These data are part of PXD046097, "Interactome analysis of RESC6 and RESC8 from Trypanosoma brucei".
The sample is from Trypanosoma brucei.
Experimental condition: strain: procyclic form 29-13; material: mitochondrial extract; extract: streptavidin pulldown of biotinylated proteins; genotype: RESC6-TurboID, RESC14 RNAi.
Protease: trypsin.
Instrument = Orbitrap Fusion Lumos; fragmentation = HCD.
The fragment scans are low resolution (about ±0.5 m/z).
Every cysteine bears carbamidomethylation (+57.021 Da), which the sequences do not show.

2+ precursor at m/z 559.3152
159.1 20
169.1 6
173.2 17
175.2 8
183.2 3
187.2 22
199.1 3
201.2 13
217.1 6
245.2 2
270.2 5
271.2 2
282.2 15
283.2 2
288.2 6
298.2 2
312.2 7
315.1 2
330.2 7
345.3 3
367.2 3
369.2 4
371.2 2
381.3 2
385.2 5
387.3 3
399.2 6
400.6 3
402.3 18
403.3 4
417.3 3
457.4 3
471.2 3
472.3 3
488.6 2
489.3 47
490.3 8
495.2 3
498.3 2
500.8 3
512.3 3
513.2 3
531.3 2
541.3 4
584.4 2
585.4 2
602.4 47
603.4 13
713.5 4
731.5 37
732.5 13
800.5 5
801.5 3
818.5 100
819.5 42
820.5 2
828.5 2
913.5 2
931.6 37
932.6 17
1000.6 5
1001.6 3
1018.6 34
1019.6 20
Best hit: VSLSELSGGLR 99%
Modifications: none
Bond coverage: 10 of 10
Fragment ions:
175.2,y1+
288.2,y2+
345.3,y3+
402.3,y4+
489.3,y5+
245.2,y5++
602.4,y6+
731.5,y7+
818.5,y8+
931.6,y9+
1018.6,y10+
187.2,b2+
387.3,b4+
270.2,y2-H2O+
385.2,y4-NH3+
471.2,y5-H2O+
472.3,y5-NH3+
584.4,y6-H2O+
585.4,y6-NH3+
713.5,y7-H2O+
800.5,y8-H2O+
913.5,y9-H2O+
1000.6,y10-H2O+
169.1,b2-H2O+
282.2,b3-H2O+
369.2,b4-H2O+
498.3,b5-H2O+
159.1,a2+
403.3,y4+ 13C
490.3,y5+ 13C
603.4,y6+ 13C
732.5,y7+ 13C
819.5,y8+ 13C
932.6,y9+ 13C
1019.6,y10+ 13C